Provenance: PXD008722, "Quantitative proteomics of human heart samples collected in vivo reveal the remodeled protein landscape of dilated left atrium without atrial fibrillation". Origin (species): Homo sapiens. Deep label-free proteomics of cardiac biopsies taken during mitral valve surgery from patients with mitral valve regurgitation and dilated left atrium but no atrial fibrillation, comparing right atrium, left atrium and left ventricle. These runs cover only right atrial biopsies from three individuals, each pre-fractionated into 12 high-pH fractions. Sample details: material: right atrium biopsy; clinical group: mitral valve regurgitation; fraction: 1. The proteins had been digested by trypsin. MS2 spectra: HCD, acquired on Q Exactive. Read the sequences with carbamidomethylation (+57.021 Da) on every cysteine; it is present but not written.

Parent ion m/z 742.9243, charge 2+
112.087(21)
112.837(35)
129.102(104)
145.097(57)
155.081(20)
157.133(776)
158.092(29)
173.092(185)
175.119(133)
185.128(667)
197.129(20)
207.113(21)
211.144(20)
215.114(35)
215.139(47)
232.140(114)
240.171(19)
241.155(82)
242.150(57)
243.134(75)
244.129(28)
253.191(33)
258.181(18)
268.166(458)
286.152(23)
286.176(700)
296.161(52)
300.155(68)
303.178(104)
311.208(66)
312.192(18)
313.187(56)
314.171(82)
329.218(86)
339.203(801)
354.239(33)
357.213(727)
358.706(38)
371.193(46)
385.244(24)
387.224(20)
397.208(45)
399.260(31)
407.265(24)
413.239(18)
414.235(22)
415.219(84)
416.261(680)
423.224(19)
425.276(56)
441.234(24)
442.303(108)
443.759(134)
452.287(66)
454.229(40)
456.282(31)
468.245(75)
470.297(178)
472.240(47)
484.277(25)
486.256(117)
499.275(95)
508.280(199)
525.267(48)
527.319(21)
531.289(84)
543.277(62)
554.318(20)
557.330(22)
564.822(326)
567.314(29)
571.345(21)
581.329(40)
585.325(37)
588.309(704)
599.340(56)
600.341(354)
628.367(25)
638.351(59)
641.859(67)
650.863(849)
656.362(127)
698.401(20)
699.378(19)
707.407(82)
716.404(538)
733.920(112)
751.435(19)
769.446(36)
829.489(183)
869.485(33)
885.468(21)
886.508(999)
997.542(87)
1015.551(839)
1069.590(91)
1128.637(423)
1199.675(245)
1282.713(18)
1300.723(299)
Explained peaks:
* 886.51 = y9
* 650.86 = y13++
* 1015.55 = y10
* 339.20 = b4-H2O
* 157.13 = a2
* 357.21 = b4
* 588.31 = y6
* 286.18 = b3
* 416.26 = y4
* 185.13 = b2
* 716.40 = y7
* 268.17 = b3-H2O
* 1128.64 = y11
* 600.34 = y12++
* 564.82 = y11++
* 1300.72 = y13
* 1199.68 = y12
* 508.28 = y10++
* 173.09 = int(TA)
* 829.49 = y8
* 470.30 = b5
* 443.76 = y9++
* 175.12 = y1
* 656.36 = b7
* 232.14 = y2
* 733.92 = parent-H2O++
* 442.30 = a5
* 303.18 = y3
* 499.28 = y10-H2O++
* 1069.59 = b11
* 997.54 = y10-H2O
* 329.22 = a4
* 415.22 = int(TALE)
* 531.29 = y5
* 707.41 = y14++
* 314.17 = int(ALE)
* 243.13 = int(LE)
* 300.16 = int(LEG)
* 641.86 = y13-H2O++
* 452.29 = b5-H2O
* 638.35 = b7-H2O
* 145.10 = int(TA-CO)
* 242.15 = int(LAG)
* 599.34 = b6
* 296.16 = int(ALE-H2O)
* 215.14 = int(IT)
* 371.19 = int(ALEG)
* 581.33 = b6-H2O
* 358.71 = y7++
* 769.45 = b8
* 215.11 = y2-NH3
* 869.49 = y9-NH3
* 399.26 = int(ITAL)
* 158.09 = y1-NH3
* 628.37 = a7
* 286.15 = y3-NH3
* 414.24 = int(LKGD)
* 571.35 = a6
* 112.09 = Imm-R-NH3
* 155.08 = int(TA-H2O)
* 698.40 = y7-H2O
* 197.13 = int(IT-H2O)
* 699.38 = y7-NH3
* 751.44 = b8-H2O
* 413.24 = int(LEGL)
* 1282.71 = y13-H2O
* 258.18 = a3
ID: AITALEGLKGDLAGR [99%]
Monoisotopic mass: 1483.8358 Da | Precursor mass error: -1.2 ppm | Cleavages seen: 14 of 14 | Species: Homo sapiens | Neutral mass: 1483.834 Da | Residues whose order the peaks leave open: none